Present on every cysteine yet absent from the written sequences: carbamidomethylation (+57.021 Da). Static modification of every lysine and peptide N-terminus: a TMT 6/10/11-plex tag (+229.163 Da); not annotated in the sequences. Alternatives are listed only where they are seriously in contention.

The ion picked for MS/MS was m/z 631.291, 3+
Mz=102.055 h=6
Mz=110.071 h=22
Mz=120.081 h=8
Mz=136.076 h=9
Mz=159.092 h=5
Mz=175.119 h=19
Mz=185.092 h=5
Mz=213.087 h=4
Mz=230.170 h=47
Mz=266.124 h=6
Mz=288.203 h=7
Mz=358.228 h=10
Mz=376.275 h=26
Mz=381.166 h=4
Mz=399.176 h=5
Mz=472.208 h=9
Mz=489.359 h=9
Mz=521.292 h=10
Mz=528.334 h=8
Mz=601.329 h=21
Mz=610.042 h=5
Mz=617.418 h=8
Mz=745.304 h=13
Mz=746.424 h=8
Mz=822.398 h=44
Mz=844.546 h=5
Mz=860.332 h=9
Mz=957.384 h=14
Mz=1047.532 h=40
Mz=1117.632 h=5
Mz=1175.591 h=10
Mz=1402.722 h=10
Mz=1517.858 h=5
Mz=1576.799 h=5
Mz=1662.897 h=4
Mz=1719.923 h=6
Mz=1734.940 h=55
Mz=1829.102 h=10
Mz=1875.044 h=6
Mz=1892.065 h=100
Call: QYWDIPDGTDCHR
Posterior probability: 99%
PTMs: only the fixed ones; Matched intensity: 35%; From protein: NADH dehydrogenase [ubiquinone] 1 alpha subcomplex subunit 11 (NDUFA11, Q86Y39); Residues: 8-20; Species: Homo sapiens; Neutral mass: 1890.851 Da
What each peak is: 110.071 -> immonium H; 136.076 -> immonium Y; 159.092 -> immonium W; 175.119 -> y1; 230.170 -> whole tag; 358.228 -> b1; 472.208 -> y3; 521.292 -> b2; 745.304 -> y6; 822.398 -> b4; 860.332 -> y7; 957.384 -> y8

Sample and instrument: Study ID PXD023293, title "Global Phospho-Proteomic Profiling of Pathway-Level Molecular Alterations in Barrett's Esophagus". Species: Homo sapiens. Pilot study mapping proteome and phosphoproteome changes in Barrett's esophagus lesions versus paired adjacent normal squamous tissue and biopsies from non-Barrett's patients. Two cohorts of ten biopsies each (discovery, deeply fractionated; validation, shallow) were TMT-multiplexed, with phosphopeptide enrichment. Experimental condition: material: esophageal biopsy; multiplexed: Barrett's esophagus, paired adjacent normal and non-Barrett's control biopsies. enzyme=trypsin. Instrument used: Q Exactive HF-X. Multiply charged fragments may be listed at their singly charged m/z, since the data were charge-deconvoluted.